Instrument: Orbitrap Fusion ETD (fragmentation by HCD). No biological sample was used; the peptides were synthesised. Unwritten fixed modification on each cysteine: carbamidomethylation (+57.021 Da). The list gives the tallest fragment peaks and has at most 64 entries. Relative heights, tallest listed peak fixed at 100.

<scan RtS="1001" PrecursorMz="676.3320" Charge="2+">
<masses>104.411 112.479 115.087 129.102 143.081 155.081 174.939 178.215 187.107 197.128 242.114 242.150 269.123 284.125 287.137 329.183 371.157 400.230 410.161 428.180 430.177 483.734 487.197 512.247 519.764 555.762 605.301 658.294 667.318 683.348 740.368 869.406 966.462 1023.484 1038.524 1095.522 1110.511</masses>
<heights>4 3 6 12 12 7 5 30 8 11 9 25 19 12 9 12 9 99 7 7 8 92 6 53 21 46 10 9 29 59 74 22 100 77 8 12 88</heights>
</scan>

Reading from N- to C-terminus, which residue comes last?
That is glutamine (Q).

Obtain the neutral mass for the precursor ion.
Subtract 1.00728 from the m/z and multiply the result by 2: 1350.649 Da.

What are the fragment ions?
400.230 y3, 683.348 y6, 740.368 y7, 869.406 y8, 966.462 y9, 483.734 y9²⁺, 1023.484 y10, 512.247 y10²⁺, 1110.511 y11, 555.762 y11²⁺, 605.301 y12²⁺, 143.081 b2, 242.150 b3, 329.183 b4, 115.087 a2, 155.081 int. GP, 187.107 int. VS, 242.114 int. SGP, 284.125 int. GPE, 371.157 int. SGPE

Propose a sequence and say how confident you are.
AAVSGPEGPGEPRQ (secure)

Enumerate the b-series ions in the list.
b2, b3 and b4.

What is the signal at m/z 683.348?
m/z 683.348: y6, the last 6 residues (PGEPRQ), charge 1+.